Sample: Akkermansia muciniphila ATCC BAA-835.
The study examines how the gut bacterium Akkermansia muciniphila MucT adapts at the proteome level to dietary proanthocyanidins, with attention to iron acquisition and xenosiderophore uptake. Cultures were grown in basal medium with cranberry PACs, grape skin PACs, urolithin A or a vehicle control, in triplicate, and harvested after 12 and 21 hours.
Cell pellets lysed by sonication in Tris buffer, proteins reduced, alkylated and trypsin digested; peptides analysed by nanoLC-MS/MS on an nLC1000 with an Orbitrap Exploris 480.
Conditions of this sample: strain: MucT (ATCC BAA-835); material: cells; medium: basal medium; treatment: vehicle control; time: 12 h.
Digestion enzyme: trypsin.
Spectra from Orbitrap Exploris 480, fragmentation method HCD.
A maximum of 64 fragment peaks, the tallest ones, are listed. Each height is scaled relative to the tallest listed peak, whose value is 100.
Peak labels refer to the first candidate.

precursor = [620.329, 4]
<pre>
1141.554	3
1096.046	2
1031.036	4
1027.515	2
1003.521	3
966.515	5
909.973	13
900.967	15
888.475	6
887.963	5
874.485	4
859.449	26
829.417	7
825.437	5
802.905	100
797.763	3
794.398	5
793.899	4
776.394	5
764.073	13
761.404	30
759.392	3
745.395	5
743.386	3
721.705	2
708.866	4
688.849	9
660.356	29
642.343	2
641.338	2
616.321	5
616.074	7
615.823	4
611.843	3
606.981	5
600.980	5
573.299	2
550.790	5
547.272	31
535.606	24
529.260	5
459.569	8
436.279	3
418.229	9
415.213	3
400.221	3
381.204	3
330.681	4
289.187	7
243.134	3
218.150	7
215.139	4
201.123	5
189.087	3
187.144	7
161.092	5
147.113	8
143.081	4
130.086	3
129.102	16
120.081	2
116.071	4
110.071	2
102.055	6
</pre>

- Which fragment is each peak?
  147.113 = y1+ +K, 218.150 = y2+ +A, 289.187 = y3+ +A, 418.229 = y4+ +E, 547.272 = y5+ +E, 660.356 = y6+ +L, 330.681 = y6++, 761.404 = y7+ +T, 381.204 = y7++, 874.485 = y8+ +I, 825.437 = y14++, 1003.521 = y18++, 764.073 = y20+++ +KR, 797.763 = y21+++ +T, 189.087 = b2+ +ST, 829.417 = b8+, 415.213 = b8++, 688.849 = b12++, 459.569 = b12+++, 745.395 = b13++ +L, 802.905 = b14++ +D, 535.606 = b14+++, 859.449 = b15++ +I, 573.299 = b15+++, 909.973 = b16++ +T, 606.981 = b16+++, 966.515 = b17++ +L, 1031.036 = b18++ +E, 129.102 = y1-H2O+, 130.086 = y1-NH3+, 201.123 = y2-NH3+, 400.221 = y4-H2O+, 529.260 = y5-H2O+, 642.343 = y6-H2O+, 743.386 = y7-H2O+, 793.899 = b14-H2O++, 794.398 = b14-NH3++, 900.967 = b16-H2O++, 161.092 = a2+, 615.823 = precursor-H2O++++, 616.074 = precursor-NH3++++, 143.081 = internal AA, 187.144 = internal IT-CO, 215.139 = internal IT, 243.134 = internal LE, 102.055 = immonium E, 616.321 = precursor-NH3++++ M+1

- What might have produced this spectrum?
  STKRPGSDLRYDLDITLEEAAK, 0.99